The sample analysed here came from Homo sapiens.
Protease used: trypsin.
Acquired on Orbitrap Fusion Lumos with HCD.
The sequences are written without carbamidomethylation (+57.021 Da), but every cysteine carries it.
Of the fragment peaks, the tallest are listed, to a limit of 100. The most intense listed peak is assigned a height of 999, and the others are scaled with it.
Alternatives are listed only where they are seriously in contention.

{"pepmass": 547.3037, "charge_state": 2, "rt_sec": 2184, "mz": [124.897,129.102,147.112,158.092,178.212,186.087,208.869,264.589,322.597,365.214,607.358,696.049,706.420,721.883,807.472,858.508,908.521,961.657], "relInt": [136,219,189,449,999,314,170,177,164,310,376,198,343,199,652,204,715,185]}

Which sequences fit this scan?
NATTVK[+114.0429]FAK (confident, 99%)

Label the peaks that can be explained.
y1 = 147.11 | y3 = 365.21 | y4 = 607.36 | y5 = 706.42 | y6 = 807.47 | y7 = 908.52 | b2 = 186.09 | y1-H2O = 129.10 | a2 = 158.09

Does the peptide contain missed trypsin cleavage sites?
No site was missed.

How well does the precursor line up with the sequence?
+0.1 ppm, based on a calculated m/z of 547.3037.

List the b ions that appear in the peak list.
b2.